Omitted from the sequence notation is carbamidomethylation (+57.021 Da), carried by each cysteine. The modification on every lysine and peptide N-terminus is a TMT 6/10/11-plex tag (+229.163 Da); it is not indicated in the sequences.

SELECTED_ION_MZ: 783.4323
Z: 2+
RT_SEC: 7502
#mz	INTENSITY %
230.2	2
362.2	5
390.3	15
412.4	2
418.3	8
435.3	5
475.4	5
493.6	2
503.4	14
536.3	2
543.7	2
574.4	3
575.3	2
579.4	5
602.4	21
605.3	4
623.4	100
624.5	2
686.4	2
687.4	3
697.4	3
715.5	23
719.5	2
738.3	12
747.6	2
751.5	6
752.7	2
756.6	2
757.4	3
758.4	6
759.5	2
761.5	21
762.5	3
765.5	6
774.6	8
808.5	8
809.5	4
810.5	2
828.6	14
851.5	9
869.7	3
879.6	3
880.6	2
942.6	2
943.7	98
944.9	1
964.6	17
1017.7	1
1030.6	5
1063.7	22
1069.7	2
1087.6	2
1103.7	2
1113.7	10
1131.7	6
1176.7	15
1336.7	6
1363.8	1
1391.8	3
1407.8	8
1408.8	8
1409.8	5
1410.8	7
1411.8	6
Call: CIVLIDSTPYR
Chance of being right: 0.99
Competing matches: -
Chemical formula: C67[13C]4H117N16[15N]O20S; Mass error: +0.9 ppm; Cleavages seen: 9 of 10; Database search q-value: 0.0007; Species: Homo sapiens; Measured neutral mass: 1564.850 Da; Peptide ends: one end was not made by the enzyme; Order not fixed by the main ion series: P9-Y10
Fragment matches: a1 at 362.2, b1 at 390.3, y3-17 at 418.3, y3 at 435.3, a2 at 475.4, b2 at 503.4, y4 at 536.3, a3 at 574.4, b3 at 602.4, y5-18 at 605.3, y5 at 623.4, y5 M+1 at 624.5, b4-18 at 697.4, b4 at 715.5, y6 at 738.3, precursor-18^2+ at 774.6, b5 at 828.6, y7 at 851.5, b6 at 943.7, y8 at 964.6, b7 at 1030.6, y9 at 1063.7, b8-18 at 1113.7, b8 at 1131.7, y10 at 1176.7, b10 at 1391.8

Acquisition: Species: Homo sapiens. Conditions of this sample: run type: fraction series; strain: Jurkat; material: cells; health: T-cell acute lymphoblastic leukemia cell line; time: 4 hours; tmt channels: vehicle (DMSO) x3, ALV1 1 µM, ALV2 1 µM; fraction: 14. The enzyme used for digestion was trypsin. The fragmentation method was CID, and the measurements were made on Orbitrap Fusion Lumos. The fragment scans are low resolution (about ±0.5 m/z).